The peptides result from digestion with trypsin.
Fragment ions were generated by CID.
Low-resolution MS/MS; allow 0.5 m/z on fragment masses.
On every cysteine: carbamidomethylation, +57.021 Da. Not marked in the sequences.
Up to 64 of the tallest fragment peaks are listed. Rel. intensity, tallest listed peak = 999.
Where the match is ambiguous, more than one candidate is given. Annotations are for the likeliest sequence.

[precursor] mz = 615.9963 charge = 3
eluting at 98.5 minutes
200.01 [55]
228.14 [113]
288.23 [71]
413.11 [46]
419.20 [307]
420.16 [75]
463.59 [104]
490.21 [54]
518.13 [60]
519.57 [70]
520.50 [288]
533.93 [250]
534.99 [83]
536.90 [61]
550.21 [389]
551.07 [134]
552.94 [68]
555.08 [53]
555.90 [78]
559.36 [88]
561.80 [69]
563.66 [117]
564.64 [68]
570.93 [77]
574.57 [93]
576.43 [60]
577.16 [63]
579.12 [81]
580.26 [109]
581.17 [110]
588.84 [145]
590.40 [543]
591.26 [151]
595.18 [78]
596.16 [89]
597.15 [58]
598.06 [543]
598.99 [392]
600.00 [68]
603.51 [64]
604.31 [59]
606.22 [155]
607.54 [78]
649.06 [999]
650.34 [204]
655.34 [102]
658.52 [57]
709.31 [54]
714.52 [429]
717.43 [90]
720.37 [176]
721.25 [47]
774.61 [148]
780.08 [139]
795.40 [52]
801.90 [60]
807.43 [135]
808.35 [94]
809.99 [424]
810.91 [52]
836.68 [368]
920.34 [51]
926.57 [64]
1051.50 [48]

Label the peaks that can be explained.
288.23 y2 +LR | 419.20 y3 +M | 550.21 y4 +M | 720.37 y6 +AV | 807.43 y7 +S | 920.34 y8 +L | 1051.50 y9 +M | 717.43 y13(2+) | 774.61 y14(2+) +N | 809.99 y15(2+) +A | 228.14 b2 +NL | 413.11 b4 +AN | 795.40 b8 | 926.57 b9 +M | 463.59 b9(2+) | 520.50 b10(2+) +L | 563.66 b11(2+) +S | 649.06 b13(2+) +AV | 714.52 b14(2+) +M | 780.08 b15(2+) +M | 836.68 b16(2+) +L | 590.40 b12-H2O(2+) | 420.16 y3 13C | 551.07 y4 13C | 721.25 y6 13C

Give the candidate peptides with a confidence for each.
* NLANPTALMLSAVMMLR - 0.99

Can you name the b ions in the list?
b2, b4, b8, b9, b10, b11, b13, b14, b15 and b16.

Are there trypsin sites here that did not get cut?
There are none.